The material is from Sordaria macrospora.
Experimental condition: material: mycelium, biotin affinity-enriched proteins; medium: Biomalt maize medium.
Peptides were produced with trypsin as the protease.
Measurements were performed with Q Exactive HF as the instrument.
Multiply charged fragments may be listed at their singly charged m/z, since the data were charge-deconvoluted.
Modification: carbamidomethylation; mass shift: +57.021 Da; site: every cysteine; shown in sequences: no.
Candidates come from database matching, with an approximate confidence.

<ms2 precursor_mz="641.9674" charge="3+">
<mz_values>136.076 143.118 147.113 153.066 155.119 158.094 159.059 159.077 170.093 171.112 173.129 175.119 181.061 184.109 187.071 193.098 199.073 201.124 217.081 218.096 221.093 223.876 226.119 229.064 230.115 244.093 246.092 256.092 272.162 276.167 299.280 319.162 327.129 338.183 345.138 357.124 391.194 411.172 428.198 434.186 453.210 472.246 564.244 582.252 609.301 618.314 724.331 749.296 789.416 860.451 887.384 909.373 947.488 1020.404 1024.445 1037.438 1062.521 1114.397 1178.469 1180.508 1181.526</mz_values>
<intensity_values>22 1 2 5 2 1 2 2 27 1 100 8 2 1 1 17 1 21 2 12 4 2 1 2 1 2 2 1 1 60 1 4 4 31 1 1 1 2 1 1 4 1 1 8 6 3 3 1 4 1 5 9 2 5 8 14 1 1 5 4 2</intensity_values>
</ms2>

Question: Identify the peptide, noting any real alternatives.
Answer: TVAGTDQAGVHYDFADTR
Reliability: confident, 99%

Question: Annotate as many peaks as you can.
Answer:
| m/z | ion |
|---|---|
| 136.076 | imm. Y |
| 143.118 | internal VA-CO |
| 158.094 | y1-NH3 |
| 159.077 | internal GT |
| 171.112 | internal VA |
| 173.129 | a2 |
| 175.119 | y1 |
| 187.071 | internal AD |
| 199.073 | internal TD-H2O |
| 201.124 | b2 |
| 217.081 | internal TD |
| 230.115 | internal AGT |
| 244.093 | internal DQ |
| 272.162 | b3 |
| 276.167 | y2 |
| 391.194 | y3 |
| 609.301 | y5 |
| 724.331 | y6 |
| 887.384 | y7 |
| 1024.445 | y8 |

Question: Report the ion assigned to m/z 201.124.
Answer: Identity of m/z 201.124: b2 - the first 2 residues (TV), charge 1+.

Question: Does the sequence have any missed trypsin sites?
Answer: Count: 0.